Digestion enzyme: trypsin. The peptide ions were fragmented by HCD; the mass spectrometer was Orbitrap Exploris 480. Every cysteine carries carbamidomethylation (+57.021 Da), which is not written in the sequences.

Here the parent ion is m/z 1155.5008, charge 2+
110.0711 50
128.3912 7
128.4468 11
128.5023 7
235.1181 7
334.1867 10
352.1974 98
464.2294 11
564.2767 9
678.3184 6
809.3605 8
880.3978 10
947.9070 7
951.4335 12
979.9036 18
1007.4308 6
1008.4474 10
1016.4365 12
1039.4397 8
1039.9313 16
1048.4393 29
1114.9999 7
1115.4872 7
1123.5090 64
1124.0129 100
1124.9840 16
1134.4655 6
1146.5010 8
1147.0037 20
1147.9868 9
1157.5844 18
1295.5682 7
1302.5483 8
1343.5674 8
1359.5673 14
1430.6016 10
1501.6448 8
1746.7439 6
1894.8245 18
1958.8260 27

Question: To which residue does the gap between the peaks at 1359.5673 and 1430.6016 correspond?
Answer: Measured gap 71.0343 versus residue mass 71.0371: a match to alanine (A).

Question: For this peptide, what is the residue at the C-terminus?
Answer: Residue: arginine (R).

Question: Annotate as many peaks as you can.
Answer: 464.2294 [y4]; 1134.4655 [y10]; 1302.5483 [y12]; 1359.5673 [y13]; 1430.6016 [y14]; 1501.6448 [y15]; 1746.7439 [y17]; 1958.8260 [y19]; 979.9036 [y19²⁺]; 1048.4393 [y20²⁺]; 352.1974 [b3]; 564.2767 [b5]; 678.3184 [b6]; 809.3605 [b7]; 880.3978 [b8]; 951.4335 [b9]; 1008.4474 [b10]; 1039.9313 [b20²⁺]; 1295.5682 [y13-CH4SO]; 947.9070 [y19-CH4SO²⁺]; 1016.4365 [y20-CH4SO²⁺]; 1039.4397 [y20-H2O²⁺]; 334.1867 [b3-H2O]; 1146.5010 [precursor-H2O²⁺]; 1147.0037 [precursor-NH3²⁺]; 235.1181 [internal-HP]; 110.0711 [imm(H)]

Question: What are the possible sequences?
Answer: TLHPDNMAAGPASYGM[Oxidation]TDTMGR - very likely

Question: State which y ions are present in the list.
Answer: y4, y10, y12, y13, y14, y15, y17, y19 and y20.

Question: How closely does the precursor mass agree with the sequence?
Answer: That is an error of -0.2 ppm, since the calculated m/z is 1155.5010.

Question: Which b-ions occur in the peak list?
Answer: b3, b5, b6, b7, b8, b9, b10 and b20.

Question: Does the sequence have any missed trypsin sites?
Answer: No, none.